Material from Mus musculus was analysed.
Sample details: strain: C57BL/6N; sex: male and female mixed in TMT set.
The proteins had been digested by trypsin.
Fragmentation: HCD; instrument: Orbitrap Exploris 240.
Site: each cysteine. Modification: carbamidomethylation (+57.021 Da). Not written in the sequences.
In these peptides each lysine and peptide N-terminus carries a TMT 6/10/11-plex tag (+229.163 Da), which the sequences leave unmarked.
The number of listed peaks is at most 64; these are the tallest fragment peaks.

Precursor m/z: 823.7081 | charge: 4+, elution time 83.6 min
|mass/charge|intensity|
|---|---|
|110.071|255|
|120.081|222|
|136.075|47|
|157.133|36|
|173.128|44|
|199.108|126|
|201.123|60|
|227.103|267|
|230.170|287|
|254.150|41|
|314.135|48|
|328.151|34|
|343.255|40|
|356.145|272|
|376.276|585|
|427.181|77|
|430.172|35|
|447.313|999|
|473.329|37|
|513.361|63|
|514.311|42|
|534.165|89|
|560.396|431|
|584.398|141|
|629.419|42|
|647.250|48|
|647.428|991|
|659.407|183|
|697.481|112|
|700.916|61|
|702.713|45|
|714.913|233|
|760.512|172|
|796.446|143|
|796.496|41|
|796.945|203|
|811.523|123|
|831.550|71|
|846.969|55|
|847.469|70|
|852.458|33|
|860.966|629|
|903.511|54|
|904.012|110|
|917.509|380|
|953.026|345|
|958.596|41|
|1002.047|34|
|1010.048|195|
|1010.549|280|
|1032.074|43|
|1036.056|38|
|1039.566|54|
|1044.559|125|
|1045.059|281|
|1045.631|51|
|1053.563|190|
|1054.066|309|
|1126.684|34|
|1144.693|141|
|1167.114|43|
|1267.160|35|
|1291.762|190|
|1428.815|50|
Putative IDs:
#1 LGLALNFSVFHYEIANSPEEAISLAK (0.99)
Modifications: only the fixed ones; Chemical formula: C147[13C]8H241N33[15N]2O43; Calculated monoisotopic mass: 3290.7957 Da; Precursor mass error: +2.3 ppm; Explained intensity: 89%; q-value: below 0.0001; Protein: 14-3-3 protein sigma (Sfn, O70456); Organism: Mus musculus
Ions assigned: 110.071 immonium H | 120.081 immonium F | 136.075 immonium Y | 173.128 int IS-CO | 199.108 int PE-CO | 201.123 int IS | 227.103 int PE | 230.170 cleaved tag | 314.135 int SPE | 343.255 b(1) | 356.145 int PEE | 376.276 y(1) | 427.181 int PEEA | 430.172 int HYE | 447.313 y(2) | 513.361 b(3) | 560.396 y(3) | 584.398 b(4) | 629.419 y(4)-H2O | 647.428 y(4) | 697.481 b(5) | 714.913 b(11)++ | 760.512 y(5) | 796.446 b(12)++ | 796.945 b(12)++ isotope | 811.523 b(6) | 831.550 y(6) | 852.458 b(13)-NH3++ | 860.966 b(13)++ | 917.509 b(14)++ | 953.026 b(15)++ | 958.596 b(7) | 1010.048 b(16)++ | 1010.549 b(16)++ isotope | 1044.559 b(17)-H2O++ | 1045.059 b(17)-NH3++ | 1045.631 b(8) | 1053.563 b(17)++ | 1054.066 b(17)++ isotope | 1126.684 b(9)-H2O | 1144.693 b(9) | 1291.762 b(10) | 1428.815 b(11)